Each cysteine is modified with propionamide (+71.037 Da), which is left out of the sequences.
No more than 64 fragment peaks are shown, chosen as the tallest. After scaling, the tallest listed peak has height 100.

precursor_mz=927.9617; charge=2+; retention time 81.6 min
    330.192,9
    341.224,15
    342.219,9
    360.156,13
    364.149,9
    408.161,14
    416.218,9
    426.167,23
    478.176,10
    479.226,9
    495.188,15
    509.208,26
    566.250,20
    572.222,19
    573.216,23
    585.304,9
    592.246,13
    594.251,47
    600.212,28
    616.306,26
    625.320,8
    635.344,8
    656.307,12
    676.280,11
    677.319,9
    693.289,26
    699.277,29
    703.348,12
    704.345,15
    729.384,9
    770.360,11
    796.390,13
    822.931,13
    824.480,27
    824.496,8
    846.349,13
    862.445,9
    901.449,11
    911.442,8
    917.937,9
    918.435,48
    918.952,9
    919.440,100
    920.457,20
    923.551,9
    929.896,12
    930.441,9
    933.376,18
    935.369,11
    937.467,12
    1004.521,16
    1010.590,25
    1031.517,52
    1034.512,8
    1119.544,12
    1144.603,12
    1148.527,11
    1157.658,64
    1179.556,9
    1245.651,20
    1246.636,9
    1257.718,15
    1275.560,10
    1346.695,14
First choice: MEFTTTLLNTSPEGWK (99%)
Modifications: none
Chemical formula: C83H127N19O27S
Monoisotopic mass: 1853.8870 Da
Precursor error: +11.8 ppm
Intensity explained: 36%
Organism: Homo sapiens
Measured neutral mass: 1853.909 Da
Order taken from the database: E2-F3, N9-T10, P12-K16
Peak annotations: 408.161 is b3; 416.218 is LNTS internal; 509.208 is b4; 592.246 is b5-18; 616.306 is y5; 693.289 is b6-18; 703.348 is y6; 862.445 is y15^2; 918.435 is y8; 918.952 is parent-18^2; 919.440 is parent-17^2; 937.467 is b8; 1031.517 is y9; 1144.603 is y10; 1245.651 is y11; 1346.695 is y12

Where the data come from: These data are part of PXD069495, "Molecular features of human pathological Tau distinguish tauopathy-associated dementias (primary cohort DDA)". The biological source of the sample is Homo sapiens. Experimental condition: material: cerebral cortex; clinical group: Alzheimer disease; extract: sarkosyl-insoluble fraction. The sample was digested using trypsin. The experiment used timsTOF Pro as its mass spectrometer.